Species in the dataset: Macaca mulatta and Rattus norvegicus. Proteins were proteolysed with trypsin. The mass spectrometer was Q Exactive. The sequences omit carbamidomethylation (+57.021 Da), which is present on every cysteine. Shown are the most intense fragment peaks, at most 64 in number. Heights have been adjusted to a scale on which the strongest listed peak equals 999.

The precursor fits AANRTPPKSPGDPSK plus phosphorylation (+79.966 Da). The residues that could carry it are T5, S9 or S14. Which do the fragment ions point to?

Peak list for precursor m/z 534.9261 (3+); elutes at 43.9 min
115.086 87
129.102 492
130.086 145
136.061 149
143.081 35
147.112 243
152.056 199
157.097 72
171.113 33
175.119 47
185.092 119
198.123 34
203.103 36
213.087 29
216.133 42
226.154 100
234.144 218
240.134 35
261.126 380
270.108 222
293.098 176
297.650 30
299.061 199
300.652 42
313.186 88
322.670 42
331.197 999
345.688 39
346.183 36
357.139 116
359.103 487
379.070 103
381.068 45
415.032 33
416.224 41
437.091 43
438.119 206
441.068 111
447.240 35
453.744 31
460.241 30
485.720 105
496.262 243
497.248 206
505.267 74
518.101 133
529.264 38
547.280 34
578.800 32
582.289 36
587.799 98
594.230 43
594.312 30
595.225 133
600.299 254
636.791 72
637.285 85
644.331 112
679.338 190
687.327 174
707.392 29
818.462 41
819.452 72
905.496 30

T5 accounts for y(10)(2+) at 505.267 and y(7) at 687.327, which S9 cannot do. With the modification on T5 there is a fit to y(2) at 234.144, y(3) at 331.197 and y(6) at 600.299; with it on S14 there is not. It is on T5, making the peptide AANRT(ph)PPKSPGDPSK.

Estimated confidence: very strong, 99%
Matched peaks: a(2) 115.086; y(1)-H2O 129.102; y(1)-NH3 130.086; b(2) 143.081; y(1) 147.112; y(3)-H2O(2+) 157.097; y(2)-H2O 216.133; y(2) 234.144; PGD internal 270.108; y(6)(2+) 300.652; y(3)-H2O 313.186; y(3) 331.197; b(7)-H3PO4(2+) 345.688; SPGD internal 357.139; b(5)-H3PO4 496.262; y(10)(2+) 505.267; y(6)-H2O 582.289; b(12)-H3PO4(2+) 587.799; y(6) 600.299; b(12)(2+) 636.791; y(7) 687.327; b(8)-H3PO4 818.462; b(9)-H3PO4 905.496